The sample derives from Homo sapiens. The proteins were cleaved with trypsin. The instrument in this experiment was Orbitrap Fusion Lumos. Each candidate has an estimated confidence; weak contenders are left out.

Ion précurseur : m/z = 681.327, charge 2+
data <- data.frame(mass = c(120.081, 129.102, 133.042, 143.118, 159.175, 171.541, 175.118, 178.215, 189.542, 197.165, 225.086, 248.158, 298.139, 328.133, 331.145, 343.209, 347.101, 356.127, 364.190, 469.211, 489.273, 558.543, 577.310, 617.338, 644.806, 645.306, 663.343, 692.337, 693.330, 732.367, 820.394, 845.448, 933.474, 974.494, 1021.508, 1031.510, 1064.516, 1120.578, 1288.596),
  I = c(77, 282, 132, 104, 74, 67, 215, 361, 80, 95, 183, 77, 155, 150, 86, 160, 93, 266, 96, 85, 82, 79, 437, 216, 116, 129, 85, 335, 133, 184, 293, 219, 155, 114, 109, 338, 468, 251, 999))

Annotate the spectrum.
175.118 [y1 +R] | 489.273 [y4 +NLS] | 617.338 [y5 +Q] | 732.367 [y6 +D] | 845.448 [y7 +L] | 974.494 [y8 +E] | 1031.510 [y9 +G] | 331.145 [b3 +GLC(+57.02)] | 143.118 [a2] | 347.101 [internal-C(+57.02)GE] | 133.042 [imm C(cam)]

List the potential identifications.
GLC(+57.02)GELDQNLSR (high)

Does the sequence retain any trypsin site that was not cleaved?
There are none.